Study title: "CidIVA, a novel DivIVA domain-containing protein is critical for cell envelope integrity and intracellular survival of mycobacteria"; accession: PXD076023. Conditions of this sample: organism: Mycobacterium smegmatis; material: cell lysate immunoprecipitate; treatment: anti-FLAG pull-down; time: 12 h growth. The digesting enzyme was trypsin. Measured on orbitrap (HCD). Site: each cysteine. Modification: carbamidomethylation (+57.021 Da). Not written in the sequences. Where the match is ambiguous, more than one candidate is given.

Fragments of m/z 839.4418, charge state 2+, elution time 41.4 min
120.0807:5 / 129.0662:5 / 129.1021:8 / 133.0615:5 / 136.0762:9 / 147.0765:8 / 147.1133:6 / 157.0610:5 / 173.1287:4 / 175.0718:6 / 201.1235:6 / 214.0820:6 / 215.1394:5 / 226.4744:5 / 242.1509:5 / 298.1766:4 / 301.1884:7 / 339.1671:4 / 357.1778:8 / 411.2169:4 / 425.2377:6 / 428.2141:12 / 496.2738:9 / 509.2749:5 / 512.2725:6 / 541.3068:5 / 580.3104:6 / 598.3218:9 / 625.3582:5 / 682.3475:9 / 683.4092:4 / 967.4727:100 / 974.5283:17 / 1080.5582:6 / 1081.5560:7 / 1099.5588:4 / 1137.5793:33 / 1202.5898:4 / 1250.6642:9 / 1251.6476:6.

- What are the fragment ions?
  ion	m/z
y5	682.35
y8 +PST	967.47
y9 +L	1080.56
y10 +G	1137.58
y11 +L	1250.66
b2 +AG	129.07
b3 +L	242.15
b4 +D	357.18
b5 +A	428.21
b6 +L	541.31
b7 +G	598.32
b4-H2O	339.17
b7-H2O	580.31
int(LPS)	298.18
y9 M+1	1081.56

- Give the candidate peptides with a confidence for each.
  AGLDALGLPSTPSHWR
Confidence: 99%

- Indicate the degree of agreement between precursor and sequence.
  Calculation gives m/z 839.4390, hence an error of +3.3 ppm.

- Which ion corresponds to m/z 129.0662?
  The ion observed at m/z 129.0662 is b2. It represents the first 2 residues (AG), charge 1+.

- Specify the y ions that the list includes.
  y5, y8, y9, y10 and y11.

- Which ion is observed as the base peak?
  m/z 967.4727 is y8: the last 8 residues (PSTPSHWR), charge 1+.